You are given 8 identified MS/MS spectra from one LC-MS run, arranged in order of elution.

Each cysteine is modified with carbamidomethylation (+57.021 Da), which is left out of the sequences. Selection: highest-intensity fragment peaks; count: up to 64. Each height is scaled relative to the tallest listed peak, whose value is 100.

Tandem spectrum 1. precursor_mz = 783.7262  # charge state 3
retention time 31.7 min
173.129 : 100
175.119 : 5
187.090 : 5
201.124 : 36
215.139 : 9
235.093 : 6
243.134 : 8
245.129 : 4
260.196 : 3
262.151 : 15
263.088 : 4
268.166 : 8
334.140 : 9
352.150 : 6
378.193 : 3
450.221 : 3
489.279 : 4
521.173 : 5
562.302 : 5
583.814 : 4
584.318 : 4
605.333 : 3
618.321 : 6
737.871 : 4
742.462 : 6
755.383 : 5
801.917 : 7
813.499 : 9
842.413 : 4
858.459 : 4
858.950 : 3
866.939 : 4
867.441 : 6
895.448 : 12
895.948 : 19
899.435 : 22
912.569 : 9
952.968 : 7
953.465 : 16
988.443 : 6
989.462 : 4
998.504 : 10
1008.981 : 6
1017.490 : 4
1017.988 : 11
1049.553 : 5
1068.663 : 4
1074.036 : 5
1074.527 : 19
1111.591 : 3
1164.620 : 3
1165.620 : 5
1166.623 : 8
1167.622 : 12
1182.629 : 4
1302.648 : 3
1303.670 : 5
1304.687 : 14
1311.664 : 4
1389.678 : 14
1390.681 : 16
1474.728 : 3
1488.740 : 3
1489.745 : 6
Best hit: MMEEIIKYEALVGSHESNIR
Confidence: 99%
Monoisotopic mass: 2348.1505 Da
Precursor mass error: +2.7 ppm
Backbone bonds with an ion: 15 of 19
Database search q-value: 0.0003
Neutral mass: 2348.157 Da
Marked peaks:
173.129 : 100 "?"
175.119 : 5 "y1"
187.090 : 5 "?"
201.124 : 36 "?"
215.139 : 9 "?"
235.093 : 6 "a2"
243.134 : 8 "?"
245.129 : 4 "?"
260.196 : 3 "?"
262.151 : 15 "?"
263.088 : 4 "b2"
268.166 : 8 "?"
334.140 : 9 "?"
352.150 : 6 "?"
378.193 : 3 "y6²⁺"
450.221 : 3 "y8²⁺"
489.279 : 4 "y4"
521.173 : 5 "b4"
562.302 : 5 "?"
583.814 : 4 "?"
584.318 : 4 "?"
605.333 : 3 "?"
618.321 : 6 "y5"
737.871 : 4 "y13²⁺"
742.462 : 6 "?"
755.383 : 5 "y6"
801.917 : 7 "y14²⁺"
813.499 : 9 "?"
842.413 : 4 "y7"
858.459 : 4 "y15²⁺"
858.950 : 3 "?"
866.939 : 4 "?"
867.441 : 6 "?"
895.448 : 12 "?"
895.948 : 19 "?"
899.435 : 22 "y8"
912.569 : 9 "?"
952.968 : 7 "?"
953.465 : 16 "?"
988.443 : 6 "?"
989.462 : 4 "?"
998.504 : 10 "y9"
1008.981 : 6 "?"
1017.490 : 4 "?"
1017.988 : 11 "?"
1049.553 : 5 "?"
1068.663 : 4 "?"
1074.036 : 5 "?"
1074.527 : 19 "?"
1111.591 : 3 "y10"
1164.620 : 3 "y11-H2O"
1165.620 : 5 "?"
1166.623 : 8 "?"
1167.622 : 12 "?"
1182.629 : 4 "y11"
1302.648 : 3 "?"
1303.670 : 5 "?"
1304.687 : 14 "?"
1311.664 : 4 "y12"
1389.678 : 14 "?"
1390.681 : 16 "?"
1474.728 : 3 "y13"
1488.740 : 3 "?"
1489.745 : 6 "b13-H2O"

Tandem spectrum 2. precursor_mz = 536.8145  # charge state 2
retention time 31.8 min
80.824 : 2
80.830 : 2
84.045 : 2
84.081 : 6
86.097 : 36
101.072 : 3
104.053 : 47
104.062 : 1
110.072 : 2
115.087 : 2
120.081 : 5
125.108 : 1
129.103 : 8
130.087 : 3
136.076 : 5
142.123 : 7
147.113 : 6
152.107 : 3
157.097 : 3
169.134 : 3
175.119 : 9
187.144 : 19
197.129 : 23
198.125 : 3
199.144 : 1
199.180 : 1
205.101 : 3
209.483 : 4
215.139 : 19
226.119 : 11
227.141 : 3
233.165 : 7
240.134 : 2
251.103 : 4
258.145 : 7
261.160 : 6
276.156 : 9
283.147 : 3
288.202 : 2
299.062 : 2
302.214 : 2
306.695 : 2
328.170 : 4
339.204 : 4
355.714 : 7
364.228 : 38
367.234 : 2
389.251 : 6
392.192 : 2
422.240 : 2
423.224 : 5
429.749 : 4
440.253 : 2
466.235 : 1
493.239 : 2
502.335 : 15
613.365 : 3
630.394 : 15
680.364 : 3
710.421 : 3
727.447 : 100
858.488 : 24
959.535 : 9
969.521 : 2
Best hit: LTMPQLTLR
Confidence: 99%
Monoisotopic mass: 1071.6111 Da
Precursor mass error: +3.2 ppm
Backbone bonds with an ion: 8 of 8
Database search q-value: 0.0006
Neutral mass: 1071.614 Da
Marked peaks:
80.824 : 2 "?"
80.830 : 2 "?"
84.045 : 2 "Q-NH3 immonium"
84.081 : 6 "?"
86.097 : 36 "L/I immonium"
101.072 : 3 "Q immonium"
104.053 : 47 "M immonium"
104.062 : 1 "?"
110.072 : 2 "?"
115.087 : 2 "?"
120.081 : 5 "?"
125.108 : 1 "?"
129.103 : 8 "?"
130.087 : 3 "?"
136.076 : 5 "?"
142.123 : 7 "?"
147.113 : 6 "?"
152.107 : 3 "?"
157.097 : 3 "?"
169.134 : 3 "?"
175.119 : 9 "y1"
187.144 : 19 "a2"
197.129 : 23 "b2-H2O"
198.125 : 3 "internal PQ-CO"
199.144 : 1 "?"
199.180 : 1 "?"
205.101 : 3 "?"
209.483 : 4 "?"
215.139 : 19 "b2"
226.119 : 11 "internal PQ"
227.141 : 3 "?"
233.165 : 7 "?"
240.134 : 2 "?"
251.103 : 4 "?"
258.145 : 7 "?"
261.160 : 6 "?"
276.156 : 9 "?"
283.147 : 3 "?"
288.202 : 2 "y2"
299.062 : 2 "?"
302.214 : 2 "?"
306.695 : 2 "y5-H2O²⁺"
328.170 : 4 "b3-H2O"
339.204 : 4 "internal PQL"
355.714 : 7 "y6-NH3²⁺"
364.228 : 38 "y6²⁺"
367.234 : 2 "?"
389.251 : 6 "y3"
392.192 : 2 "?"
422.240 : 2 "?"
423.224 : 5 "?"
429.749 : 4 "y7²⁺"
440.253 : 2 "internal PQLT"
466.235 : 1 "?"
493.239 : 2 "?"
502.335 : 15 "y4"
613.365 : 3 "y5-NH3"
630.394 : 15 "y5"
680.364 : 3 "?"
710.421 : 3 "y6-NH3"
727.447 : 100 "y6"
858.488 : 24 "y7"
959.535 : 9 "y8"
969.521 : 2 "?"

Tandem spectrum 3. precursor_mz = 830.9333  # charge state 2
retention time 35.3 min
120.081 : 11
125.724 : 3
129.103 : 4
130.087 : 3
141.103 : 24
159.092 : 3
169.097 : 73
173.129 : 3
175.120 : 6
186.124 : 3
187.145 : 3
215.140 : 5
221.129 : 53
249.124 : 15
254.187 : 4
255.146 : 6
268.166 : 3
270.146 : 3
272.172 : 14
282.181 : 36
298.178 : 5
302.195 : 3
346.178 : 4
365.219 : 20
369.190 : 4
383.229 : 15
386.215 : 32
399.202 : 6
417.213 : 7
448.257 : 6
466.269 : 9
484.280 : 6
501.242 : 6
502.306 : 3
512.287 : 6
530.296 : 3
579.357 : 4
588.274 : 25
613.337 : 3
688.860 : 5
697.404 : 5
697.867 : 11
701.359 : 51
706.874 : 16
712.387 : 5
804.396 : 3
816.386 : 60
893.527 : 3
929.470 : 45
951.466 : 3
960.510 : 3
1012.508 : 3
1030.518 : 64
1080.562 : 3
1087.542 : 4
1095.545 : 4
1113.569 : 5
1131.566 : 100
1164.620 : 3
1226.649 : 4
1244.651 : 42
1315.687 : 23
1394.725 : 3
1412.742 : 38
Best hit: TFPALTTLDLSDNPR
Confidence: 99%
Monoisotopic mass: 1659.8468 Da
Precursor mass error: +3.2 ppm
Backbone bonds with an ion: 13 of 14
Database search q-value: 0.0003
Neutral mass: 1659.852 Da
Marked peaks:
120.081 : 11 "F immonium"
125.724 : 3 "?"
129.103 : 4 "?"
130.087 : 3 "?"
141.103 : 24 "internal PA-CO"
159.092 : 3 "?"
169.097 : 73 "internal PA"
173.129 : 3 "?"
175.120 : 6 "y1"
186.124 : 3 "?"
187.145 : 3 "internal LT-CO"
215.140 : 5 "internal LT"
221.129 : 53 "a2"
249.124 : 15 "b2"
254.187 : 4 "?"
255.146 : 6 "y2-NH3"
268.166 : 3 "?"
270.146 : 3 "?"
272.172 : 14 "y2"
282.181 : 36 "internal PAL"
298.178 : 5 "?"
302.195 : 3 "?"
346.178 : 4 "b3"
365.219 : 20 "?"
369.190 : 4 "y3-NH3"
383.229 : 15 "internal PALT"
386.215 : 32 "y3"
399.202 : 6 "b4-H2O"
417.213 : 7 "b4"
448.257 : 6 "?"
466.269 : 9 "?"
484.280 : 6 "internal PALTT"
501.242 : 6 "y4"
502.306 : 3 "a5"
512.287 : 6 "b5-H2O"
530.296 : 3 "b5"
579.357 : 4 "?"
588.274 : 25 "y5"
613.337 : 3 "b6-H2O"
688.860 : 5 "?"
697.404 : 5 "?"
697.867 : 11 "y13-H2O²⁺"
701.359 : 51 "y6"
706.874 : 16 "y13²⁺"
712.387 : 5 "?"
804.396 : 3 "?"
816.386 : 60 "y7"
893.527 : 3 "?"
929.470 : 45 "y8"
951.466 : 3 "?"
960.510 : 3 "b9"
1012.508 : 3 "y9-H2O"
1030.518 : 64 "y9"
1080.562 : 3 "?"
1087.542 : 4 "?"
1095.545 : 4 "?"
1113.569 : 5 "?"
1131.566 : 100 "y10"
1164.620 : 3 "?"
1226.649 : 4 "y11-H2O"
1244.651 : 42 "y11"
1315.687 : 23 "y12"
1394.725 : 3 "y13-H2O"
1412.742 : 38 "y13"

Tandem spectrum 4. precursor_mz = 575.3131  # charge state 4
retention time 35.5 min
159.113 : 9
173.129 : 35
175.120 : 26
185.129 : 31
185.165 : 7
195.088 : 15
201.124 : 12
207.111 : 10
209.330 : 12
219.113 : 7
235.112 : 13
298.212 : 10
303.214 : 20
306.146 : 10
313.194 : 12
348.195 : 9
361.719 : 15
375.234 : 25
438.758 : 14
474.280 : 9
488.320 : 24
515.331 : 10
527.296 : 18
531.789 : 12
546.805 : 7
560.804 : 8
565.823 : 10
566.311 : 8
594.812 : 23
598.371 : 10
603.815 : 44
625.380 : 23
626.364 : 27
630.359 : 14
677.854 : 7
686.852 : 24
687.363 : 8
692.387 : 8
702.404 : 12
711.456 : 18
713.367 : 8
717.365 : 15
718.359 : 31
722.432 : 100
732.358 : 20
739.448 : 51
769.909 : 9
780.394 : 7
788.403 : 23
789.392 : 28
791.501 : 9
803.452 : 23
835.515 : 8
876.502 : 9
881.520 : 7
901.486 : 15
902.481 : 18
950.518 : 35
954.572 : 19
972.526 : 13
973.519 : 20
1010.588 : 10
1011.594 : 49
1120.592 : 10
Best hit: RLEQVLHADSGPCLPHLLSR
Confidence: 90%
Monoisotopic mass: 2297.2063 Da
Precursor mass error: +7.4 ppm
Backbone bonds with an ion: 13 of 19
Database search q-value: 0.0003
Neutral mass: 2297.223 Da
Marked peaks:
159.113 : 9 "?"
173.129 : 35 "?"
175.120 : 26 "y1"
185.129 : 31 "?"
185.165 : 7 "?"
195.088 : 15 "?"
201.124 : 12 "?"
207.111 : 10 "?"
209.330 : 12 "?"
219.113 : 7 "?"
235.112 : 13 "?"
298.212 : 10 "?"
303.214 : 20 "?"
306.146 : 10 "?"
313.194 : 12 "y5²⁺"
348.195 : 9 "?"
361.719 : 15 "y6²⁺"
375.234 : 25 "y3"
438.758 : 14 "b7²⁺"
474.280 : 9 "b8²⁺"
488.320 : 24 "y4"
515.331 : 10 "?"
527.296 : 18 "b4"
531.789 : 12 "b9²⁺"
546.805 : 7 "y9²⁺"
560.804 : 8 "?"
565.823 : 10 "?"
566.311 : 8 "y10-H2O²⁺"
594.812 : 23 "b11-H2O²⁺"
598.371 : 10 "a5"
603.815 : 44 "b11²⁺"
625.380 : 23 "y5"
626.364 : 27 "b5"
630.359 : 14 "?"
677.854 : 7 "?"
686.852 : 24 "?"
687.363 : 8 "?"
692.387 : 8 "?"
702.404 : 12 "?"
711.456 : 18 "a6"
713.367 : 8 "?"
717.365 : 15 "?"
718.359 : 31 "?"
722.432 : 100 "y6"
732.358 : 20 "b13²⁺"
739.448 : 51 "b6"
769.909 : 9 "?"
780.394 : 7 "y14²⁺"
788.403 : 23 "?"
789.392 : 28 "?"
791.501 : 9 "?"
803.452 : 23 "?"
835.515 : 8 "y7"
876.502 : 9 "b7"
881.520 : 7 "?"
901.486 : 15 "?"
902.481 : 18 "?"
950.518 : 35 "?"
954.572 : 19 "?"
972.526 : 13 "?"
973.519 : 20 "?"
1010.588 : 10 "?"
1011.594 : 49 "?"
1120.592 : 10 "?"
Looks chimeric with: SLFTDLVVEK, 2+, precursor 575.82. Ions: 201.124 -> b2, 348.195 -> b3, 702.404 -> y6, 803.452 -> y7, 950.518 -> y8

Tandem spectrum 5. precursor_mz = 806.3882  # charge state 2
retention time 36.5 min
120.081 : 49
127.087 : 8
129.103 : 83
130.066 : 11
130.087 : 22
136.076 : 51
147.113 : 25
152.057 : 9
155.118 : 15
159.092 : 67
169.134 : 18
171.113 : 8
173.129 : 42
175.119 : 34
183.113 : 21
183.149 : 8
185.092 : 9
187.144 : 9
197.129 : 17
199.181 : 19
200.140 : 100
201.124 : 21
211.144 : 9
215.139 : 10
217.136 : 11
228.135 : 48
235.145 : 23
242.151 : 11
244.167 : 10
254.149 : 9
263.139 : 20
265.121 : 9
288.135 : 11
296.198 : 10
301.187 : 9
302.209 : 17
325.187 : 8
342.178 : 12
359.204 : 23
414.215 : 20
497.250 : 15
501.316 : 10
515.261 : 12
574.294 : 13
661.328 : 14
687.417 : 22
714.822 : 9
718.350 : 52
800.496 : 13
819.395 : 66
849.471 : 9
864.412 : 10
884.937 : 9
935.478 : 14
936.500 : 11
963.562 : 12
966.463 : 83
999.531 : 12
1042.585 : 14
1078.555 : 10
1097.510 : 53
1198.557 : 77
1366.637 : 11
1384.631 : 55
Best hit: NIWTMFTGSSQPSR
Confidence: 99%
Monoisotopic mass: 1610.7511 Da
Precursor mass error: +6.6 ppm
Backbone bonds with an ion: 10 of 13
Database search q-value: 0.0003
Neutral mass: 1610.762 Da
Marked peaks:
120.081 : 49 "F immonium"
127.087 : 8 "?"
129.103 : 83 "?"
130.066 : 11 "?"
130.087 : 22 "?"
136.076 : 51 "?"
147.113 : 25 "?"
152.057 : 9 "?"
155.118 : 15 "?"
159.092 : 67 "W immonium"
169.134 : 18 "?"
171.113 : 8 "?"
173.129 : 42 "?"
175.119 : 34 "y1"
183.113 : 21 "?"
183.149 : 8 "?"
185.092 : 9 "internal PS"
187.144 : 9 "?"
197.129 : 17 "?"
199.181 : 19 "?"
200.140 : 100 "a2"
201.124 : 21 "?"
211.144 : 9 "?"
215.139 : 10 "?"
217.136 : 11 "?"
228.135 : 48 "b2"
235.145 : 23 "?"
242.151 : 11 "?"
244.167 : 10 "?"
254.149 : 9 "?"
263.139 : 20 "?"
265.121 : 9 "?"
288.135 : 11 "internal WT"
296.198 : 10 "?"
301.187 : 9 "?"
302.209 : 17 "?"
325.187 : 8 "?"
342.178 : 12 "y3-NH3"
359.204 : 23 "y3"
414.215 : 20 "b3"
497.250 : 15 "b4-H2O"
501.316 : 10 "?"
515.261 : 12 "b4"
574.294 : 13 "y5"
661.328 : 14 "y6"
687.417 : 22 "?"
714.822 : 9 "?"
718.350 : 52 "y7"
800.496 : 13 "?"
819.395 : 66 "y8"
849.471 : 9 "?"
864.412 : 10 "?"
884.937 : 9 "?"
935.478 : 14 "?"
936.500 : 11 "?"
963.562 : 12 "?"
966.463 : 83 "y9"
999.531 : 12 "?"
1042.585 : 14 "?"
1078.555 : 10 "?"
1097.510 : 53 "y10"
1198.557 : 77 "y11"
1366.637 : 11 "y12-H2O"
1384.631 : 55 "y12"

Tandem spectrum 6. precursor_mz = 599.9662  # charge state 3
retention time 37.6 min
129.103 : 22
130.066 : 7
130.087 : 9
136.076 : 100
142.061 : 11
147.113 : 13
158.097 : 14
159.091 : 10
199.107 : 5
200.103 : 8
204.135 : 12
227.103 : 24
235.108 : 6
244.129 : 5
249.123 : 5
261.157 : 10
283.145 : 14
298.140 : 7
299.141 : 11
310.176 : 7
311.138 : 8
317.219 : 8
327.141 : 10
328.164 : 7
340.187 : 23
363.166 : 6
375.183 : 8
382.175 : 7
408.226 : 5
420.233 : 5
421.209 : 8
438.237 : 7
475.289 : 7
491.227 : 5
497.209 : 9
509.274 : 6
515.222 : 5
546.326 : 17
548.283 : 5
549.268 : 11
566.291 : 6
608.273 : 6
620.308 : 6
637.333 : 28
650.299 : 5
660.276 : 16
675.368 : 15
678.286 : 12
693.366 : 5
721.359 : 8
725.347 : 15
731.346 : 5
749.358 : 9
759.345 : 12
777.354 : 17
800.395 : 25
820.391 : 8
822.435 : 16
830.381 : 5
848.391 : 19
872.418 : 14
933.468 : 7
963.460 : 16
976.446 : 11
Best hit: EGGRDYVAQFEASALGK
Confidence: 99%
Monoisotopic mass: 1796.8693 Da
Precursor mass error: +4.1 ppm
Backbone bonds with an ion: 11 of 16
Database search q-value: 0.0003
Neutral mass: 1796.877 Da
Marked peaks:
129.103 : 22 "y1-H2O"
130.066 : 7 "?"
130.087 : 9 "y1-NH3"
136.076 : 100 "Y immonium"
142.061 : 11 "?"
147.113 : 13 "y1"
158.097 : 14 "?"
159.091 : 10 "?"
199.107 : 5 "?"
200.103 : 8 "internal AQ"
204.135 : 12 "y2"
227.103 : 24 "?"
235.108 : 6 "?"
244.129 : 5 "?"
249.123 : 5 "?"
261.157 : 10 "?"
283.145 : 14 "?"
298.140 : 7 "?"
299.141 : 11 "?"
310.176 : 7 "?"
311.138 : 8 "?"
317.219 : 8 "y3"
327.141 : 10 "?"
328.164 : 7 "?"
340.187 : 23 "?"
363.166 : 6 "?"
375.183 : 8 "?"
382.175 : 7 "?"
408.226 : 5 "?"
420.233 : 5 "?"
421.209 : 8 "?"
438.237 : 7 "?"
475.289 : 7 "y5"
491.227 : 5 "?"
497.209 : 9 "b5-H2O"
509.274 : 6 "?"
515.222 : 5 "b5"
546.326 : 17 "y6"
548.283 : 5 "?"
549.268 : 11 "?"
566.291 : 6 "?"
608.273 : 6 "?"
620.308 : 6 "?"
637.333 : 28 "?"
650.299 : 5 "?"
660.276 : 16 "b6-H2O"
675.368 : 15 "y7"
678.286 : 12 "b6"
693.366 : 5 "?"
721.359 : 8 "?"
725.347 : 15 "?"
731.346 : 5 "?"
749.358 : 9 "a7"
759.345 : 12 "b7-H2O"
777.354 : 17 "b7"
800.395 : 25 "?"
820.391 : 8 "a8"
822.435 : 16 "y8"
830.381 : 5 "b8-H2O"
848.391 : 19 "b8"
872.418 : 14 "?"
933.468 : 7 "y9-NH3"
963.460 : 16 "?"
976.446 : 11 "b9"

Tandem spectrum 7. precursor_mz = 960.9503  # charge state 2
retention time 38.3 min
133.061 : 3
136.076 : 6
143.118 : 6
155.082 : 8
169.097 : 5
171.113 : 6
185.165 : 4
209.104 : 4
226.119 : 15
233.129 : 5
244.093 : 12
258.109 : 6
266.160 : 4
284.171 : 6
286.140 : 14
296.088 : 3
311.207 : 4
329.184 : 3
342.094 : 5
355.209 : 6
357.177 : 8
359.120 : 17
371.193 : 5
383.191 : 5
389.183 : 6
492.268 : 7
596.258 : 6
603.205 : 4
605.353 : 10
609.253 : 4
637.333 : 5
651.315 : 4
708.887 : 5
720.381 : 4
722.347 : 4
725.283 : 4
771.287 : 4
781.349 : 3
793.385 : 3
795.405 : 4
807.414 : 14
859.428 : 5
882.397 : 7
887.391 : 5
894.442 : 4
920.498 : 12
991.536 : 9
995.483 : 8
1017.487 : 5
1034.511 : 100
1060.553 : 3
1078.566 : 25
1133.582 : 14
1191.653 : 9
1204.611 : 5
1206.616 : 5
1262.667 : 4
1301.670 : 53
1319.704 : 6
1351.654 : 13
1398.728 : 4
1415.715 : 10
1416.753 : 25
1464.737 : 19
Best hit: DQDFNPAVPLVENFCR
Confidence: 99%
Monoisotopic mass: 1919.8836 Da
Precursor mass error: +1.3 ppm
Backbone bonds with an ion: 8 of 15
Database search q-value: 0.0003
Neutral mass: 1919.886 Da
Marked peaks:
133.061 : 3 "?"
136.076 : 6 "?"
143.118 : 6 "internal AV-CO"
155.082 : 8 "?"
169.097 : 5 "internal PA"
171.113 : 6 "internal AV"
185.165 : 4 "?"
209.104 : 4 "?"
226.119 : 15 "?"
233.129 : 5 "?"
244.093 : 12 "b2"
258.109 : 6 "?"
266.160 : 4 "?"
284.171 : 6 "?"
286.140 : 14 "?"
296.088 : 3 "?"
311.207 : 4 "?"
329.184 : 3 "?"
342.094 : 5 "b3-NH3"
355.209 : 6 "?"
357.177 : 8 "?"
359.120 : 17 "b3"
371.193 : 5 "?"
383.191 : 5 "?"
389.183 : 6 "?"
492.268 : 7 "?"
596.258 : 6 "y4"
603.205 : 4 "b5-NH3"
605.353 : 10 "?"
609.253 : 4 "?"
637.333 : 5 "?"
651.315 : 4 "?"
708.887 : 5 "?"
720.381 : 4 "?"
722.347 : 4 "?"
725.283 : 4 "?"
771.287 : 4 "?"
781.349 : 3 "?"
793.385 : 3 "?"
795.405 : 4 "?"
807.414 : 14 "?"
859.428 : 5 "?"
882.397 : 7 "?"
887.391 : 5 "b8"
894.442 : 4 "?"
920.498 : 12 "?"
991.536 : 9 "?"
995.483 : 8 "?"
1017.487 : 5 "y8-NH3"
1034.511 : 100 "y8"
1060.553 : 3 "?"
1078.566 : 25 "?"
1133.582 : 14 "y9"
1191.653 : 9 "?"
1204.611 : 5 "y10"
1206.616 : 5 "?"
1262.667 : 4 "?"
1301.670 : 53 "y11"
1319.704 : 6 "?"
1351.654 : 13 "?"
1398.728 : 4 "?"
1415.715 : 10 "y12"
1416.753 : 25 "?"
1464.737 : 19 "?"

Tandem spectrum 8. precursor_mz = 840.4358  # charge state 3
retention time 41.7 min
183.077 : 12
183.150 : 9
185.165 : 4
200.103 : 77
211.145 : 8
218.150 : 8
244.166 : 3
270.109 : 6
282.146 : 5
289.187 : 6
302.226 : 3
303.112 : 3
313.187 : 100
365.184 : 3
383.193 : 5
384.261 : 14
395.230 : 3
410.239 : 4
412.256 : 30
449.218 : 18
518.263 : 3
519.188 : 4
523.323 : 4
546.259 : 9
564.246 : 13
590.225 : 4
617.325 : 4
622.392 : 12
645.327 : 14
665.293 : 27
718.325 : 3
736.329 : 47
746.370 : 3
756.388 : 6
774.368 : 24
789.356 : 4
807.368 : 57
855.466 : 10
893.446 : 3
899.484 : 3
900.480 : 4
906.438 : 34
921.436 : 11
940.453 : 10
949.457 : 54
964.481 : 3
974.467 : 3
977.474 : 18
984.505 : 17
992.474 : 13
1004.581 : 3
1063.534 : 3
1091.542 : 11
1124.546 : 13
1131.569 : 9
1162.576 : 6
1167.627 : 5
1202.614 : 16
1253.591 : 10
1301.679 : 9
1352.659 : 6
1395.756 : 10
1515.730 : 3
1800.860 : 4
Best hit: AQLVPLPPSTYVEFAVAATDCAAK
Confidence: 99%
Monoisotopic mass: 2518.2778 Da
Precursor mass error: +3.1 ppm
Backbone bonds with an ion: 18 of 23
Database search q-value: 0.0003
Neutral mass: 2518.286 Da
Marked peaks:
183.077 : 12 "b2-NH3"
183.150 : 9 "internal PL-CO"
185.165 : 4 "?"
200.103 : 77 "b2"
211.145 : 8 "internal PL"
218.150 : 8 "y2"
244.166 : 3 "?"
270.109 : 6 "?"
282.146 : 5 "internal PPS"
289.187 : 6 "y3"
302.226 : 3 "?"
303.112 : 3 "internal CAA"
313.187 : 100 "b3"
365.184 : 3 "?"
383.193 : 5 "internal PPST"
384.261 : 14 "a4"
395.230 : 3 "b4-NH3"
410.239 : 4 "?"
412.256 : 30 "b4"
449.218 : 18 "y4"
518.263 : 3 "?"
519.188 : 4 "?"
523.323 : 4 "?"
546.259 : 9 "internal PPSTY"
564.246 : 13 "y5"
590.225 : 4 "?"
617.325 : 4 "?"
622.392 : 12 "b6"
645.327 : 14 "internal PPSTYV"
665.293 : 27 "y6"
718.325 : 3 "y7-H2O"
736.329 : 47 "y7"
746.370 : 3 "?"
756.388 : 6 "?"
774.368 : 24 "?"
789.356 : 4 "y8-H2O"
807.368 : 57 "y8"
855.466 : 10 "?"
893.446 : 3 "?"
899.484 : 3 "?"
900.480 : 4 "?"
906.438 : 34 "y9"
921.436 : 11 "?"
940.453 : 10 "y18-H2O²⁺"
949.457 : 54 "y18²⁺"
964.481 : 3 "?"
974.467 : 3 "?"
977.474 : 18 "y10"
984.505 : 17 "?"
992.474 : 13 "?"
1004.581 : 3 "b10"
1063.534 : 3 "?"
1091.542 : 11 "?"
1124.546 : 13 "y11"
1131.569 : 9 "?"
1162.576 : 6 "?"
1167.627 : 5 "?"
1202.614 : 16 "?"
1253.591 : 10 "y12"
1301.679 : 9 "?"
1352.659 : 6 "y13"
1395.756 : 10 "b13"
1515.730 : 3 "y14"
1800.860 : 4 "y17"

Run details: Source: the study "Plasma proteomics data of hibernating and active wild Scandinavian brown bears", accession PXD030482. The material is from Ursus arctos arctos. Plasma proteomics of wild subadult Scandinavian brown bears sampled during hibernation (winter) and in the active state (summer). Paired winter and summer samples from the same bears allow identification of proteins linked to hibernation physiology. Peptides were generated by digestion with trypsin. Spectra were recorded on Q Exactive HF using HCD fragmentation.